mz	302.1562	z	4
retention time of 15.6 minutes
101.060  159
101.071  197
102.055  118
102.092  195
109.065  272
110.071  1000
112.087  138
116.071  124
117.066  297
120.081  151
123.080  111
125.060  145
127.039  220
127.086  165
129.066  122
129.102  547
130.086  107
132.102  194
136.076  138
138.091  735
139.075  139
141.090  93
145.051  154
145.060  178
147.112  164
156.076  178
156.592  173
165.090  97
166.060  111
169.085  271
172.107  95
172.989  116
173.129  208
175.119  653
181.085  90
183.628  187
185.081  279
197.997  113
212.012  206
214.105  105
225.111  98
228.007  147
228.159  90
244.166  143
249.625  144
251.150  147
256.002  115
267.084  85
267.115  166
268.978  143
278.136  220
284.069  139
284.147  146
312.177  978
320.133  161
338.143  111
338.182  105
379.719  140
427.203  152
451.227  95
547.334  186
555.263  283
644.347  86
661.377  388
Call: SIHEAIGADHR
Reliability: 99%
PTMs: none | Elemental formula: C50H80N18O17 | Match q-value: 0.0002 | Measured neutral mass: 1204.596 Da | Residues the ladder does not order: S1-H3, E4-I6
Ions assigned:
y1: 175.119
y2: 312.177
y2++: 156.592
y3: 427.203
y3++: 214.105
y4++: 249.625
y5: 555.263
y5++: 278.136
b3: 338.182
b4-H2O++: 225.111
a2: 173.129
internal HEA-H2O: 320.133
internal HEA: 338.143
internal IHEA: 451.227
E immonium: 102.055
H immonium: 110.071
R-NH3 immonium: 112.087

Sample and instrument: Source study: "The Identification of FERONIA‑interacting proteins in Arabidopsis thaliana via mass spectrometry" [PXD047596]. This sample is of Arabidopsis thaliana origin. Protease: trypsin. Run on Q Exactive HF-X, fragmented with HCD.